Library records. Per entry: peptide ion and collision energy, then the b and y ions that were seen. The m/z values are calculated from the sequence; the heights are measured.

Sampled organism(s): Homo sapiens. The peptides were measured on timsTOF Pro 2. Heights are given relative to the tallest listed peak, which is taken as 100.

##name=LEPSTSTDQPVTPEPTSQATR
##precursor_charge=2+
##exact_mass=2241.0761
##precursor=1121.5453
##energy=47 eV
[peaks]
1411.718 (63%) [y13] / 1283.659 (62%) [y12] / 1256.600 (50%) [b12] / 1155.553 (74%) [b11] /
1087.538 (78%) [y10] / 986.490 (72%) [y9] / 959.432 (71%) [b9] / 831.373 (34%) [b8] /
760.395 (100%) [y7] / 716.346 (7%) [b7] / 562.294 (88%) [y5]

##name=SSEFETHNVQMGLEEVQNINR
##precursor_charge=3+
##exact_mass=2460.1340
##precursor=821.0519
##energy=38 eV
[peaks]
1171.607 (60%) [y10] / 1159.501 (9%) [b10] / 1114.585 (55%) [y9] / 1086.997 (54%) [b19^2+] /
1031.443 (34%) [b9] / 1030.455 (50%) [b18^2+] / 872.458 (37%) [y7] / 822.412 (53%) [y14^2+] /
743.416 (36%) [y6] / 730.827 (100%) [b13^2+] / 674.285 (48%) [b12^2+] / 645.775 (78%) [b11^2+] /
644.347 (29%) [y5] / 586.307 (76%) [y10^2+] / 580.254 (70%) [b10^2+] / 557.796 (80%) [y9^2+] /
516.289 (67%) [y4] / 516.225 (58%) [b9^2+] / 402.246 (63%) [y3]

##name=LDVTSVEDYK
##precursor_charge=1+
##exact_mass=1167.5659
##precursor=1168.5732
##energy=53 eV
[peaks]
1022.468 (59%) [b9] / 940.462 (62%) [y8] / 859.404 (72%) [b8] / 841.394 (61%) [y7] /
744.377 (58%) [b7] / 653.314 (86%) [y5] / 615.335 (100%) [b6]

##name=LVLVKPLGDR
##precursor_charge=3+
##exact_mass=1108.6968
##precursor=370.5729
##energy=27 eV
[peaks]
784.468 (28%) [y7] / 685.399 (25%) [y6] / 557.304 (100%) [y5] / 460.251 (28%) [y4] /
449.279 (23%) [y8^2+] / 347.167 (24%) [y3] / 343.203 (28%) [y6^2+] / 279.156 (24%) [y5^2+] /
213.160 (19%) [b2]

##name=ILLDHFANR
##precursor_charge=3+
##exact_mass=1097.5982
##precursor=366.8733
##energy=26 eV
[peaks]
872.437 (24%) [y7] / 759.353 (29%) [y6] / 644.326 (28%) [y5] / 507.267 (30%) [y4] /
493.264 (74%) [y8^2+] / 436.722 (100%) [y7^2+] / 380.180 (52%) [y6^2+] / 360.199 (44%) [y3] /
322.667 (78%) [y5^2+] / 289.162 (79%) [y2]

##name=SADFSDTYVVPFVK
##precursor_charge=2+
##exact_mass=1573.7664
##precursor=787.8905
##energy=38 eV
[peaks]
1416.705 (16%) [y12] / 1154.609 (16%) [y10] / 1085.479 (25%) [b10] / 1067.577 (21%) [y9] /
986.410 (36%) [b9] / 952.550 (31%) [y8] / 887.342 (25%) [b8] / 851.503 (25%) [y7] /
724.278 (34%) [b7] / 688.439 (62%) [y6] / 623.231 (28%) [b6] / 589.371 (45%) [y5] /
508.204 (43%) [b5] / 490.302 (100%) [y4] / 421.172 (36%) [b4] / 393.250 (68%) [y3] /
274.103 (58%) [b3]

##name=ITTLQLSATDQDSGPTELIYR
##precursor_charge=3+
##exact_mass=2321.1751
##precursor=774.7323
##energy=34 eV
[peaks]
1150.574 (35%) [y10] / 1044.557 (18%) [b10] / 1035.547 (44%) [y9] / 948.515 (40%) [y8] /
929.530 (26%) [b9] / 891.493 (61%) [y7] / 828.483 (24%) [b8] / 826.892 (62%) [y15^2+] /
794.441 (36%) [y6] / 783.376 (40%) [y14^2+] / 757.445 (31%) [b7] / 747.857 (21%) [y13^2+] /
693.393 (58%) [y5] / 670.413 (100%) [b6] / 639.820 (44%) [y11^2+] / 564.350 (62%) [y4] /
557.329 (21%) [b5] / 474.761 (69%) [y8^2+] / 451.266 (67%) [y3] / 446.250 (60%) [y7^2+] /
429.271 (29%) [b4]

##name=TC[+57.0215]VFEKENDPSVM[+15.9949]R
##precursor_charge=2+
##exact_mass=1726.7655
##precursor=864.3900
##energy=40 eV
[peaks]
1220.558 (57%) [y10] / 1220.525 (37%) [b10] / 1123.472 (41%) [b9] / 1091.515 (45%) [y9] /
963.420 (57%) [y8] / 894.403 (64%) [b7] / 834.377 (62%) [y7] / 765.360 (30%) [b6] /
720.334 (59%) [y6] / 637.265 (100%) [b5] / 605.308 (96%) [y5] / 508.222 (66%) [b4] /
361.154 (6%) [b3] / 262.086 (48%) [b2]

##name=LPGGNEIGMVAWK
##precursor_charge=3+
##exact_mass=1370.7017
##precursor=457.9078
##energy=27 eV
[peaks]
869.419 (24%) [b9] / 804.444 (19%) [y7] / 738.378 (39%) [b8] / 691.360 (61%) [y6] /
681.357 (14%) [b7] / 634.338 (14%) [y5] / 568.273 (53%) [b6] / 503.298 (100%) [y4] /
439.230 (19%) [b5] / 404.229 (49%) [y3] / 402.725 (60%) [y7^2+] / 333.192 (62%) [y2]

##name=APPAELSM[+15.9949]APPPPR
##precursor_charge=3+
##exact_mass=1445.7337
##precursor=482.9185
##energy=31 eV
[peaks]
981.519 (39%) [y9] / 884.418 (49%) [b9] / 868.435 (84%) [y8] / 813.381 (58%) [b8] /
781.403 (46%) [y7] / 639.829 (56%) [y12^2+] / 634.367 (31%) [y6] / 579.314 (37%) [b6] /
563.330 (100%) [y5] / 491.263 (62%) [y9^2+] / 466.277 (62%) [y4] / 466.230 (54%) [b5] /
369.224 (15%) [y3] / 272.172 (75%) [y2] / 266.150 (84%) [b3]

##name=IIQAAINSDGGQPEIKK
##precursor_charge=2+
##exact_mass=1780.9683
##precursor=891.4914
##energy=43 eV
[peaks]
1427.749 (33%) [y14] / 1356.712 (56%) [y13] / 1285.675 (36%) [y12] / 1172.591 (75%) [y11] /
971.516 (84%) [y9] / 926.494 (52%) [b9] / 856.489 (71%) [y8] / 811.467 (66%) [b8] /
742.446 (29%) [y6] / 724.435 (44%) [b7] / 614.387 (64%) [y5] / 610.392 (57%) [b6] /
497.308 (60%) [b5] / 426.271 (100%) [b4] / 355.234 (71%) [b3]

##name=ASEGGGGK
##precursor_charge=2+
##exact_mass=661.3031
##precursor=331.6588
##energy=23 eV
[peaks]
591.273 (52%) [y7] / 504.241 (72%) [y6] / 375.199 (100%) [y5] / 318.177 (25%) [y4] /
261.156 (45%) [y3]

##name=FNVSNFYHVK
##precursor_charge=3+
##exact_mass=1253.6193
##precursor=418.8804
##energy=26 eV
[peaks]
894.447 (51%) [y7] / 807.415 (63%) [y6] / 709.330 (54%) [b6] / 693.372 (12%) [y5] /
546.303 (67%) [y4] / 497.261 (100%) [y8^2+] / 448.219 (64%) [b4] / 383.240 (27%) [y3]